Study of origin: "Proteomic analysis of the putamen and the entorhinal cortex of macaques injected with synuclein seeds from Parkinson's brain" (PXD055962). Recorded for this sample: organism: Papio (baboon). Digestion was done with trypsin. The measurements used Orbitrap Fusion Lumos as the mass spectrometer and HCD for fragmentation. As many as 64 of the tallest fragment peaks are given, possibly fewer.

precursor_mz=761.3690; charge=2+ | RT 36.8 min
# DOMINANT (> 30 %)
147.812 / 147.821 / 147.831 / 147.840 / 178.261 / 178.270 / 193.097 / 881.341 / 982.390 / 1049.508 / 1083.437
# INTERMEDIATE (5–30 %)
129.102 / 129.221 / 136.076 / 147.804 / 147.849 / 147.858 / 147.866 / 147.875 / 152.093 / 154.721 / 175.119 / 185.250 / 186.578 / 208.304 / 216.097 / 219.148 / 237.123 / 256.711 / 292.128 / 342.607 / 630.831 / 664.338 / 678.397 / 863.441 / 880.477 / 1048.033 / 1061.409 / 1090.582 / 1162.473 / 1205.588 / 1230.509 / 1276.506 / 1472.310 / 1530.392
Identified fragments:
y1 +R	175.12
y7	863.44
y9 +GE	1049.51
y11 +GV	1205.59
b2 +SQ	216.10
Top candidate: SQTGVGELTTQNMR, probability 90%
Molecular formula: C60H104N20O24S
Calculated mass: 1520.7253 Da
Share of listed intensity explained: 11%
Bond coverage: 5 of 13
From protein: Exocyst complex component Sec8 (EXOC4, A0A2I3LWZ2)
Residues: 958-971
Observed mass: 1520.723 Da
Order taken from the database: S1-Q2, G4-V5, G6-E7, L8-M13